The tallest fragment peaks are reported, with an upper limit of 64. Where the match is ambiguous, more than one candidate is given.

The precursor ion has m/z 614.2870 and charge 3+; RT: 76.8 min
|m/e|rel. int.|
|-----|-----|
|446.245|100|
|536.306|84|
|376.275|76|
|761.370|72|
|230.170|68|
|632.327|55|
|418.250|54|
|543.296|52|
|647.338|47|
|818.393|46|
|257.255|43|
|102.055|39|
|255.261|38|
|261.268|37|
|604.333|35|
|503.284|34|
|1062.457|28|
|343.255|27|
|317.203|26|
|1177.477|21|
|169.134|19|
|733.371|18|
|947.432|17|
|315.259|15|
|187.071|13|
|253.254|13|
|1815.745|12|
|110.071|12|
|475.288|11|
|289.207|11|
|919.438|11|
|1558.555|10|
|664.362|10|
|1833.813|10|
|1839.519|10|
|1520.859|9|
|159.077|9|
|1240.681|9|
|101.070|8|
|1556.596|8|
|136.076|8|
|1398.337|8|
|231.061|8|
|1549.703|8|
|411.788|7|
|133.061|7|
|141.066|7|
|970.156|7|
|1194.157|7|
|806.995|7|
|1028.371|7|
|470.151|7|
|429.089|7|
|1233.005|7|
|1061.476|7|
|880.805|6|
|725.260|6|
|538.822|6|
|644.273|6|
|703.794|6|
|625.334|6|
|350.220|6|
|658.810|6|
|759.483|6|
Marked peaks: 376.275: y1, 536.306: y2, 664.362: y3, 343.255: b1, 503.284: b2, 632.327: b3, 761.370: b4, 818.393: b5, 947.432: b6, 1062.457: b7, 1177.477: b8, 647.338: y3-NH3, 315.259: a1, 475.288: a2, 604.333: a3, 733.371: a4, 919.438: a6, 159.077: int. EG-CO, 187.071: int. EG, 231.061: int. DD, 101.070: immonium Q, 102.055: immonium E, 230.170: whole tag
Best match: [TMT6plex]-LC[Carbamidomethyl]EEGEDDQC[Carbamidomethyl]K[TMT6plex], 99%
Mods: a TMT 6/10/11-plex tag on the N-terminus, carbamidomethylation on C2, carbamidomethylation on C10 and a TMT 6/10/11-plex tag on K11
Elemental formula: C68[13C]8H123N17[15N]2O29S2
Theoretical neutral mass: 1839.8385 Da
Backbone bonds with an ion: 10 of 10
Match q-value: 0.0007
Source protein: Uncharacterized protein (MGAL_10B037996, A0A8B6BYY3)
Observed mass: 1839.839 Da
Residues the ladder does not order: none

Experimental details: Organism: Mytilus galloprovincialis. Sample conditions: run type: fraction series; material: gills; mixed conditions: control, solvent control (acetone) and TDCPP 10 µg/L at 7 and 28 days; extract: high pH reversed-phase peptide fraction; fraction: fraction 1. Digestion was done with trypsin. The spectra were recorded on LTQ Orbitrap Elite.